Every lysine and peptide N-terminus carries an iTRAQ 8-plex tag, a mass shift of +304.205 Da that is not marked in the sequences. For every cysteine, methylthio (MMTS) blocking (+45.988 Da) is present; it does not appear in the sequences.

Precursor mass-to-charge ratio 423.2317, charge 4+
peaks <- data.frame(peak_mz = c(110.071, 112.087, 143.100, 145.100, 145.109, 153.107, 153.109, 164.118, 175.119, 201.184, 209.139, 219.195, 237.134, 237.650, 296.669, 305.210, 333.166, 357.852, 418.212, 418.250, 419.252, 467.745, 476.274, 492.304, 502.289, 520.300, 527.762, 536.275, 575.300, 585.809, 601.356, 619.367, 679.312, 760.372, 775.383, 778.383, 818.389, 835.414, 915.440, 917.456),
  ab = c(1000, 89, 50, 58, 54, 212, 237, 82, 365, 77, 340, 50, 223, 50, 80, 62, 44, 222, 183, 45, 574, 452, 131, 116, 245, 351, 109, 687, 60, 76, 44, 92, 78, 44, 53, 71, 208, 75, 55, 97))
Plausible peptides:
- NTVHVNENFRR: confident, 99%
Formula: C65[13C]7H116N25[15N]O21
Precursor mass error: -2.2 ppm
Share of listed intensity explained: 82%
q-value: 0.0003
Measured neutral mass: 1688.898 Da
Residues whose order the peaks leave open: N6-E7, N8-R10
Labelled peaks: 175.12 [y1+], 296.67 [y4++], 835.41 [y6+], 418.21 [y6++], 467.75 [y7++], 536.28 [y8++], 357.85 [y8+++], 585.81 [y9++], 419.25 [b1+], 520.30 [b2+], 619.37 [b3+], 575.30 [y4-NH3+], 818.39 [y6-NH3+], 917.46 [y7-NH3+], 527.76 [y8-NH3++], 502.29 [b2-H2O+], 601.36 [b3-H2O+], 476.27 [b6-H2O++], 492.30 [a2+], 209.14 [VH-CO internal], 237.13 [VH internal], 110.07 [immonium H], 112.09 [immonium R-NH3], 305.21 [cleaved tag]

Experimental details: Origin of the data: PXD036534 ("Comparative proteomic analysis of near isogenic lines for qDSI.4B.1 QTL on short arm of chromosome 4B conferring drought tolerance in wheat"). Source organism: Triticum aestivum. Conditions of this sample: strain: near-isogenic line pair qDSI.4B.1-8; material: flag leaf; time: 7 days after anthesis; fraction: 8. The digest was prepared with trypsin. MS instrument: Q Exactive HF.